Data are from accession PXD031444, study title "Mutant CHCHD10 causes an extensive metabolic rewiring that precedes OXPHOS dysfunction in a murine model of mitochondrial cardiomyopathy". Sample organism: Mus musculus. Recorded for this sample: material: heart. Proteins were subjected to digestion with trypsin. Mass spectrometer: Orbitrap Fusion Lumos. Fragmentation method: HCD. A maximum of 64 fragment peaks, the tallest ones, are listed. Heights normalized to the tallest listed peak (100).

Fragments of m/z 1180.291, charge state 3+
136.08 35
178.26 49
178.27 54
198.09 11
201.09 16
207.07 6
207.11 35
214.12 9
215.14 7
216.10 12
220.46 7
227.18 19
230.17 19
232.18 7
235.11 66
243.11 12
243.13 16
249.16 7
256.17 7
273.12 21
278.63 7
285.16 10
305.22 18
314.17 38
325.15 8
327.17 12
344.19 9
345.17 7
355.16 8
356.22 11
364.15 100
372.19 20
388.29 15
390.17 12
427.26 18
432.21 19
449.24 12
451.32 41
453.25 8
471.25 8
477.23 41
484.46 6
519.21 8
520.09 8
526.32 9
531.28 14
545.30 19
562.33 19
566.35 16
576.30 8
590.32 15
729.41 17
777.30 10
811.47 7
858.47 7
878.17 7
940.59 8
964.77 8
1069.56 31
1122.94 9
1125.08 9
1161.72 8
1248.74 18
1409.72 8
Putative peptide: YAELLVSQGVVNQPEYEEEISK(+304.21)YDK(+304.21) 90%
PTMs: a TMTpro tag on K22 and a TMTpro tag on K25 | Chemical formula: C147[13C]14H250N32[15N]4O52 | Share of listed intensity explained: 58% | Bond coverage: 10 of 24 | From protein: 2-oxoglutarate dehydrogenase complex component E1 (Ogdh, Q60597) | Species: Mus musculus | Neutral mass: 3537.851 Da | Residues whose order the peaks leave open: Y1-A2, V6-Q13, P14-I20
Ion assignments: 136.08 immonium Y; 207.11 a2; 235.11 b2; 256.17 internal GVV; 273.12 internal SQG; 285.16 internal QGV; 305.22 cleaved tag; 314.17 internal AEL; 355.16 internal QPE; 356.22 internal ELL; 364.15 b3; 372.19 internal VSQG; 390.17 internal PEY; 427.26 internal AELL; 449.24 a4; 451.32 y1; 477.23 b4; 519.21 internal PEYE; 562.33 a5; 566.35 y2; 590.32 b5; 729.41 y3; 777.30 internal PEYEEE; 1069.56 y12++; 1125.08 y13-NH3++; 1161.72 y4; 1248.74 y5